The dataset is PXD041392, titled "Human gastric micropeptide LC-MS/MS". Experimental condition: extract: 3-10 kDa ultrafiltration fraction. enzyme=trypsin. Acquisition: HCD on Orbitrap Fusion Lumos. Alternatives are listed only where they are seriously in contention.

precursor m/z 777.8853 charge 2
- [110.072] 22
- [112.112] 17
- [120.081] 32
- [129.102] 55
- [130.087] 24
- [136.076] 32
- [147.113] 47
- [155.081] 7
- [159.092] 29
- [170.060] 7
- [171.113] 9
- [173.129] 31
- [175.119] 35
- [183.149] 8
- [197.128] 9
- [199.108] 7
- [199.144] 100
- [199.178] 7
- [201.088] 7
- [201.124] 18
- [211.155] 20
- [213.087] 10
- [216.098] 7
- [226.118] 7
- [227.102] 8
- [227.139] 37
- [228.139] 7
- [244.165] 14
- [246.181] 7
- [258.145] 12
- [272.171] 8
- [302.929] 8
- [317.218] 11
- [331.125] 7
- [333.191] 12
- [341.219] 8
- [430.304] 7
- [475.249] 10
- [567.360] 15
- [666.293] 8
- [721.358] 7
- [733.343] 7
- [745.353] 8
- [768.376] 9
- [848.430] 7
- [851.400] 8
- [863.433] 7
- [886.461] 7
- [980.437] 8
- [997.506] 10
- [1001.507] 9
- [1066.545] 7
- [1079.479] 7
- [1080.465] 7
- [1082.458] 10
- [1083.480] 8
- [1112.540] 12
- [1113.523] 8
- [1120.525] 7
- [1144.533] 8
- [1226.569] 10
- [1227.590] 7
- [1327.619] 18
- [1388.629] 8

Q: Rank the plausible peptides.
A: NLTNDWEDHLAVK
Match probability: 0.99

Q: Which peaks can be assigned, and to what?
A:
  147.11 y1
  246.18 y2
  317.22 y3
  430.30 y4
  567.36 y5
  997.51 y8
  1112.54 y9
  1226.57 y10
  1327.62 y11
  129.10 y1-H2O
  130.09 y1-NH3
  331.13 TND internal
  110.07 imm(H)
  159.09 imm(W)